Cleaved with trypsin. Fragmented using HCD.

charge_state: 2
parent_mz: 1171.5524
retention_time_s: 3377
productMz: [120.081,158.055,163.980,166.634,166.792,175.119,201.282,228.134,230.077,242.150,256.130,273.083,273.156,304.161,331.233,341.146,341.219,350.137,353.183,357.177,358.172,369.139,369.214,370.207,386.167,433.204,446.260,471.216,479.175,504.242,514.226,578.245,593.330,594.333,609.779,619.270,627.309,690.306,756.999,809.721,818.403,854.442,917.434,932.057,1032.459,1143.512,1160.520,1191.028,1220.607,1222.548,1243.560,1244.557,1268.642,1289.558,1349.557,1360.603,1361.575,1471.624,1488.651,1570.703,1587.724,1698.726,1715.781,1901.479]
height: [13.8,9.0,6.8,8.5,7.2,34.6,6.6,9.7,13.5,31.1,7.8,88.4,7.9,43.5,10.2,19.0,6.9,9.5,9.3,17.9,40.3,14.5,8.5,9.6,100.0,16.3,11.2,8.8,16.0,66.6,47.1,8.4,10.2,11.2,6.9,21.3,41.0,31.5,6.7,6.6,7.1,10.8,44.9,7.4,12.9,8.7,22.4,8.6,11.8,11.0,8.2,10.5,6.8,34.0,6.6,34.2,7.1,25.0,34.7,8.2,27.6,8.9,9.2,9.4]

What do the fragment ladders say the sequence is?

Precursor (2+) at m/z 1171.5524: neutral mass 2341.090 Da.

From a start of water plus a proton (19.018), the y ions read from the C-terminal end:
y1 175.119: +156.101 = R
y2 304.161: +129.042 = E
y3 433.204: +129.043 = E
y4 504.242: +71.038 = A
y5 619.270: +115.028 = D
y6 690.306: +71.036 = A
y8 917.434: +227.128 = a gap (could be A + R, or L/I + N, or Q + V, in either order)
y9 1032.459: +115.025 = D
y10 1160.520: +128.061 = Q
y11 1289.558: +129.038 = E
y12 1360.603: +71.045 = A
y13 1488.651: +128.048 = Q
y14 1587.724: +99.073 = V
y15 1715.781: +128.057 = Q
How far from the last y ion to MH+? 626.32 = a gap that this step does not resolve

b series, N-terminal residue first, counted from a proton (1.007):
b1 158.055: +157.048 = N with the terminal +43.01
b2 273.083: +115.028 = D
b3 386.167: +113.084 = L/I
b4 514.226: +128.059 = Q
b5 627.309: +113.083 = L/I
b7 854.442: +227.133 = a gap (could be A + R, or L/I + N, or Q + V, in either order)

So far the sequence reads (carb)-NDLQLQVQAEQD[227.128]ADAEER, with masses in place of the unread parts. L stands for leucine or isoleucine, which have the same mass.

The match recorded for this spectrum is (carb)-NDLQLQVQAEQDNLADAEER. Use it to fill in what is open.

227.128 Da is NL, whose residues add up to 227.127.
Peptide mass: 2341.078 Da (calculated).

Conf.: 99%
Annotated peaks: 158.055 b1; 175.119 y1; 228.134 internal QV; 230.077 internal DN; 242.150 internal LQ; 273.083 b2; 304.161 y2; 341.219 internal LQV; 357.177 internal DLQ; 358.172 a3; 369.139 b3-NH3; 370.207 internal QLQ; 386.167 b3; 433.204 y3; 504.242 y4; 514.226 b4; 619.270 y5; 627.309 b5; 690.306 y6; 854.442 b7; 917.434 y8; 1032.459 y9; 1160.520 y10; 1289.558 y11; 1360.603 y12; 1471.624 y13-NH3; 1488.651 y13; 1570.703 y14-NH3; 1587.724 y14; 1715.781 y15